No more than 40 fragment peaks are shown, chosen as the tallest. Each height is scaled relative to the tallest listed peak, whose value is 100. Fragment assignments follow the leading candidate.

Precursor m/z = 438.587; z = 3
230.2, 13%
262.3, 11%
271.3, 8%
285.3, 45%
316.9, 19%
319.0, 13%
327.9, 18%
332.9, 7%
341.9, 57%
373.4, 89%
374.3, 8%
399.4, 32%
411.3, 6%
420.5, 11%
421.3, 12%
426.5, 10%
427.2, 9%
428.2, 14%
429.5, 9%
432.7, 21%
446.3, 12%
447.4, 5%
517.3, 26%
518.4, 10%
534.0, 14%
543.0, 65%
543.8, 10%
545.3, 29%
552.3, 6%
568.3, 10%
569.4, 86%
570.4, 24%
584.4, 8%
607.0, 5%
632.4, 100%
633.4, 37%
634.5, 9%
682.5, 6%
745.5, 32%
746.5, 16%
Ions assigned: 230.2 (b2), 285.3 (b5++), 316.9 (y5++), 332.9 (b6-H2O++), 341.9 (b6++), 373.4 (y6++), 399.4 (b7++), 432.7 (parent-H2O+++), 446.3 (y3), 517.3 (y4), 518.4 (y4 iso1), 534.0 (y9-H2O++), 543.0 (y9++), 552.3 (b5-NH3), 569.4 (b5), 570.4 (b5 iso1), 584.4 (b10++), 607.0 (y10++), 632.4 (y5), 633.4 (y5 iso1), 682.5 (b6), 745.5 (y6), 746.5 (y6 iso1)
Proposed peptide: TKPLEIDAWLK
Confidence: 0.99
Other contenders: none
Mods: none; Chemical formula: C62H100N14O17; Calculated mass: 1312.7391 Da; Explained intensity: 79%; Protein's organism: Magallana gigas; Observed mass: 1312.739 Da

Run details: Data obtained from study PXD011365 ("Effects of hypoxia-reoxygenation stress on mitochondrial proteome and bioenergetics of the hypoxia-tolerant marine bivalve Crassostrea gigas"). Biological source: Magallana gigas. Sample conditions: material: gill mitochondria; extract: phosphoprotein-enriched mitochondrial proteins. Protease: trypsin. Fragment m/z values are accurate only to about 0.5.